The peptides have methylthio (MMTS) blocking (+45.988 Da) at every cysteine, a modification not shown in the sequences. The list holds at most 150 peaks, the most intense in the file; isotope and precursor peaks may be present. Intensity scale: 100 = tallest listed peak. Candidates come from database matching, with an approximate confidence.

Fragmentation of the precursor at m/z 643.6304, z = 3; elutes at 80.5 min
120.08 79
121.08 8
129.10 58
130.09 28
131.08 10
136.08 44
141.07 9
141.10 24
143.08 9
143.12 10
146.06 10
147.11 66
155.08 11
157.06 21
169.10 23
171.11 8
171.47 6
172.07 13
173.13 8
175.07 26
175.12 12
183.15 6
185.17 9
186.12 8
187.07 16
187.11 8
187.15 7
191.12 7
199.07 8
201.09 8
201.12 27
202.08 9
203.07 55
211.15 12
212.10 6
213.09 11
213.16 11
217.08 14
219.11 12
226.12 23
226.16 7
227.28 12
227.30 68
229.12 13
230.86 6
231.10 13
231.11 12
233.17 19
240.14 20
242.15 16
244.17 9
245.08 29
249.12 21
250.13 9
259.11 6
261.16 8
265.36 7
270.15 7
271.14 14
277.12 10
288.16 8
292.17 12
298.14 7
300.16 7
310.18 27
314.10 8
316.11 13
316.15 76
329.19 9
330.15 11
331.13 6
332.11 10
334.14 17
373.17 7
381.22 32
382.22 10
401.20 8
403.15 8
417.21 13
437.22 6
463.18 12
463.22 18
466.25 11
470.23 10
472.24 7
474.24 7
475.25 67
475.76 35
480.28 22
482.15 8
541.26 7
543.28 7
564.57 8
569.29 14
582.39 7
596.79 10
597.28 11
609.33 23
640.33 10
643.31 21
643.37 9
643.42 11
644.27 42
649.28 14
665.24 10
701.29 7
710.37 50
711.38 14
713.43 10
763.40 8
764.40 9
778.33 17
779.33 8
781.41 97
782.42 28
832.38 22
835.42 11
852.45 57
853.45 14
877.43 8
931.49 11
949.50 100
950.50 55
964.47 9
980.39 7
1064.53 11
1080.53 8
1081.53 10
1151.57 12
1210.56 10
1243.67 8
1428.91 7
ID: SDLFADESN(+0.98)PAATEVAYK [0.99]
Modified residues: deamidation on N9; Molecular formula: C84H125N19O33; Monoisotopic mass: 1927.8687 Da; Mass error: +0.3 ppm; Explained intensity: 68%; Measured neutral mass: 1927.869 Da; Stretches of unproven order: S1-D2, A5-D6
Labelled peaks:
120.08: immonium F
121.08: immonium F M+1
129.10: y1-H2O
130.09: y1-NH3
136.08: immonium Y
141.10: internal PA-CO
143.08: internal AA
143.12: internal VA-CO
147.11: y1
169.10: internal PA
171.11: internal VA
175.07: a2
187.07: internal AD
191.12: internal FA-CO
199.07: internal ES-H2O
201.12: internal DL-CO
203.07: b2
213.09: internal N(+0.98)P
217.08: internal ES
219.11: internal FA
229.12: internal DL
231.10: internal TE
233.17: internal LF-CO
240.14: internal PAA
245.08: internal DE
261.16: internal LF
288.16: a3
292.17: y2-H2O
298.14: b3-H2O
300.16: internal EVA
310.18: y2
314.10: internal DES-H2O
316.11: internal ADE
316.15: b3
332.11: internal DES
334.14: internal FAD
373.17: internal AATE
381.22: y3
382.22: y3 M+1
401.20: internal ATEV
463.18: internal FADE
463.22: b4
466.25: y9-H2O++
470.23: internal PAATE
475.25: y9++
475.76: y9++ M+1
480.28: y4
569.29: internal PAATEV
609.33: y5
649.28: b6
710.37: y6
711.38: y6 M+1
763.40: y7-H2O
778.33: b7
779.33: b7 M+1
781.41: y7
782.42: y7 M+1
835.42: y8-NH3
852.45: y8
853.45: y8 M+1
931.49: y9-H2O
949.50: y9
950.50: y9 M+1
980.39: b9
1064.53: y10
1151.57: y11

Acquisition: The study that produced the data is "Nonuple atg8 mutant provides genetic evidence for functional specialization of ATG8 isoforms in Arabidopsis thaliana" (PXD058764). Material from Arabidopsis thaliana was analysed. Experimental condition: strain: Col-0; material: seedlings, 7-day-old; extract: streptavidin pull-down of biotinylated proteins, on-bead trypsin digest. Digestion was done with trypsin. Data were collected with HCD fragmentation on Orbitrap Exploris 480.